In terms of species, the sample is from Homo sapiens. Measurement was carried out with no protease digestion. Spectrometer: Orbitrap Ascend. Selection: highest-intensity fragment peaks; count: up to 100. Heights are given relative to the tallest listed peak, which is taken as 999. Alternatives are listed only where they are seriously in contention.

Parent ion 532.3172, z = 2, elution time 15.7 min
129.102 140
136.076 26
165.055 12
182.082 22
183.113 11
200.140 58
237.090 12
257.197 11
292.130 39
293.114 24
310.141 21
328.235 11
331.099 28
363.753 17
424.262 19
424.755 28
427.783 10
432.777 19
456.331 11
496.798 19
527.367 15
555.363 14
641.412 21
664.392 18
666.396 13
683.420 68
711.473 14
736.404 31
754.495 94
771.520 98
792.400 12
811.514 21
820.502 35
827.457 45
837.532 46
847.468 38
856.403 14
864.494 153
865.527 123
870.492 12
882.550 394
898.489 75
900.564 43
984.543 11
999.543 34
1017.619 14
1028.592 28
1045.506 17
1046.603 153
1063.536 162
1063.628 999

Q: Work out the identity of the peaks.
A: Imm-Y (136.076), y1 (182.082), b2-NH3 (183.113), b2 (200.140), y2-H2O (292.130), y2-NH3 (293.114), y2 (310.141), b3 (328.235), b8-H2O^2+ (432.777), b4 (456.331), y8^2+ (496.798), b5 (527.367), b6 (641.412), y6 (736.404), b7 (754.495), y7-NH3 (847.468), y7 (864.494), b8-NH3 (865.527), b8 (882.550), precursor (1063.628)

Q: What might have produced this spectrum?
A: AKKKANLQY
Estimated confidence: very strong

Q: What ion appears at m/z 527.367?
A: The peak at m/z 527.367 is assigned to b5, which represents the first 5 residues (AKKKA), charge 1+.